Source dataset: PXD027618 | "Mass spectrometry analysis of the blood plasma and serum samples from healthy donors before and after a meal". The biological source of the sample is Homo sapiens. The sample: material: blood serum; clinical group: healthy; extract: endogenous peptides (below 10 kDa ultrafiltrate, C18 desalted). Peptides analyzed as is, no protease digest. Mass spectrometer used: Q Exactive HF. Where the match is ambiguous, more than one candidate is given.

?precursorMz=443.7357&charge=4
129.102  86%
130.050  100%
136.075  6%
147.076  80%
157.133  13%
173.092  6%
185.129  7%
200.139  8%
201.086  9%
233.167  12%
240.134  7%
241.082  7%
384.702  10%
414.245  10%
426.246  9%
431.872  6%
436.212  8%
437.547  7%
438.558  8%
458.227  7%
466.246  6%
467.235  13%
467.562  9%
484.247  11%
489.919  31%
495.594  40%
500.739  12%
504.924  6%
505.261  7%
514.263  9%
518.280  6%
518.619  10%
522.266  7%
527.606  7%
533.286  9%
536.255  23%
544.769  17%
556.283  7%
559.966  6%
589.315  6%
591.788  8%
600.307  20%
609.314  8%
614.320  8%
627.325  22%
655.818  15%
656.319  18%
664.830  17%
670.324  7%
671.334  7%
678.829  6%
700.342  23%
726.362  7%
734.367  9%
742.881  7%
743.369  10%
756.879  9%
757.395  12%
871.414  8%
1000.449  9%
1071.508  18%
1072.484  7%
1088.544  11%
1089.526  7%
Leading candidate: KERQEAEEAKEALLQ
Conf.: 0.99
Error: +1.4 ppm
Explained intensity: 50%
Cleavages seen: 10 of 14
From protein: Moesin (MSN, P26038)
Order not fixed by the main ion series: K1-R3, Q4-E5, A6-E7
Identified fragments:
129.102  86% [?]
130.050  100% [y1-17]
136.075  6% [?]
147.076  80% [y1]
157.133  13% [internal AL-28]
173.092  6% [internal EA-28]
185.129  7% [internal AL]
200.139  8% [internal AK]
201.086  9% [internal EA]
233.167  12% [?]
240.134  7% [b2-18]
241.082  7% [?]
384.702  10% [?]
414.245  10% [b3]
426.246  9% [?]
431.872  6% [?]
436.212  8% [b7^2]
437.547  7% [?]
438.558  8% [?]
458.227  7% [internal EEAK]
466.246  6% [?]
467.235  13% [b12^3]
467.562  9% [?]
484.247  11% [?]
489.919  31% [?]
495.594  40% [?]
500.739  12% [b8^2]
504.924  6% [b13^3]
505.261  7% [b13^3 iso1]
514.263  9% [?]
518.280  6% [?]
518.619  10% [?]
522.266  7% [?]
527.606  7% [?]
533.286  9% [?]
536.255  23% [b9^2]
544.769  17% [?]
556.283  7% [?]
559.966  6% [?]
589.315  6% [?]
591.788  8% [b10-17^2]
600.307  20% [b10^2]
609.314  8% [?]
614.320  8% [?]
627.325  22% [?]
655.818  15% [b11-18^2]
656.319  18% [b11-17^2]
664.830  17% [b11^2]
670.324  7% [?]
671.334  7% [b5]
678.829  6% [?]
700.342  23% [b12^2]
726.362  7% [?]
734.367  9% [?]
742.881  7% [?]
743.369  10% [?]
756.879  9% [b13^2]
757.395  12% [?]
871.414  8% [b7]
1000.449  9% [?]
1071.508  18% [b9]
1072.484  7% [?]
1088.544  11% [?]
1089.526  7% [?]